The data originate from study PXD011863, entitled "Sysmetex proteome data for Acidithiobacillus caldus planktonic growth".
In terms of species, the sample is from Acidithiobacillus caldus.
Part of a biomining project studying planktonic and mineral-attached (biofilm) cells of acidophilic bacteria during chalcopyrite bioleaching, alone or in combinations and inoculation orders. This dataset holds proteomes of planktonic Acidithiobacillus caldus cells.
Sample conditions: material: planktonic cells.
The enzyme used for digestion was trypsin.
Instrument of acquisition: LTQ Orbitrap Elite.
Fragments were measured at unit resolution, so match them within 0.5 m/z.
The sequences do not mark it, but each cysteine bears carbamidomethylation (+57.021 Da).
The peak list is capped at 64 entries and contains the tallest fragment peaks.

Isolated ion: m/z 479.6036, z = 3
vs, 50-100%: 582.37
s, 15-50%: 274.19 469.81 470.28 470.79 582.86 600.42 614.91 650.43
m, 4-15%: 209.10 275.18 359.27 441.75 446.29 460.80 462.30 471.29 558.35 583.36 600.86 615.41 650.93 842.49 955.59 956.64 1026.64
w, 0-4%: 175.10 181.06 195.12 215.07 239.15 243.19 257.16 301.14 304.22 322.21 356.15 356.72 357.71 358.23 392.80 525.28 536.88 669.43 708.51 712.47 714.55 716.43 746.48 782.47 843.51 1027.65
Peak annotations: 175.10 -> y1; 181.06 -> a2; 209.10 -> b2; 274.19 -> y2; 322.21 -> b3; 558.35 -> y10++; 582.37 -> b11++; 614.91 -> y11++; 650.43 -> y12++
Peptide: HAISTVVPSRDVR
Chance of being right: 99%
Molecular formula: C61H105N21O19